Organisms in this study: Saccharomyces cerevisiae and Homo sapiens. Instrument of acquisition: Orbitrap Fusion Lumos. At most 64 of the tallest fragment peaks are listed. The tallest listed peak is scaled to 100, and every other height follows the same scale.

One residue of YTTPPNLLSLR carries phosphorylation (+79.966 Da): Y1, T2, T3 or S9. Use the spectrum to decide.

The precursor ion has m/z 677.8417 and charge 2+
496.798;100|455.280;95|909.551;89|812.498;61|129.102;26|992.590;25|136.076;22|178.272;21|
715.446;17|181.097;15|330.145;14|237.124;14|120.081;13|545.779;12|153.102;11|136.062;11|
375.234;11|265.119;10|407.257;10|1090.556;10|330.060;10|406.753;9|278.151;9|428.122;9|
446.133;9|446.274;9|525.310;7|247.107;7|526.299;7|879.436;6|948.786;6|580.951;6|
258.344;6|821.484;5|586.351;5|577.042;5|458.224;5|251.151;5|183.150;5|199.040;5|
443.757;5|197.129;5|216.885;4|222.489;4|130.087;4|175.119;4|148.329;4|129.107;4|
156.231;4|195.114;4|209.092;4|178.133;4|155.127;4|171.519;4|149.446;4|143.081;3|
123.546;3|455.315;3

Supporting ion data: b2 at 265.119 and y9 at 1090.556. Fit: T3, not T2. Ion(s) b2 at 265.119 and y9 at 1090.556: match for T3, no match for Y1. T3, not S9, is consistent with y8²⁺ at 455.280, y7 at 812.498 and y8 at 909.551. The site of modification is T3; the peptide is YTT(ph)PPNLLSLR.

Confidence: high
Peak annotations: 136.076 immonium Y, 175.119 y1, 195.114 internal PP, 237.124 a2, 247.107 b2-H2O, 265.119 b2, 375.234 y3, 406.753 y7²⁺, 407.257 y7²⁺ 13C, 428.122 b3-H2O, 446.133 b3, 446.274 y8-H2O²⁺, 455.280 y8²⁺, 496.798 y9-H3PO4²⁺, 525.310 internal PNLLS, 715.446 y6, 812.498 y7, 909.551 y8, 992.590 y9-H3PO4, 1090.556 y9